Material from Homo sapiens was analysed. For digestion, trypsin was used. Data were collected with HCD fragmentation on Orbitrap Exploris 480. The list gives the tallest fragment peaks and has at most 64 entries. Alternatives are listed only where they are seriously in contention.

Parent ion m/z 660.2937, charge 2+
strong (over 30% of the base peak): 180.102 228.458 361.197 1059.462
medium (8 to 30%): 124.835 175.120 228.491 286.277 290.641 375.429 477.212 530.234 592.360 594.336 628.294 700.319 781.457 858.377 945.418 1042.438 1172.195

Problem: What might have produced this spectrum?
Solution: LM(+15.99)NSGTSHDWR
Probability: 0.99

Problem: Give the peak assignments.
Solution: 175.12 y1, 361.20 y2, 530.23 y9^2+, 628.29 p-CH4SO^2+, 700.32 y5, 858.38 y7, 945.42 y8, 1042.44 y9-NH3, 1059.46 y9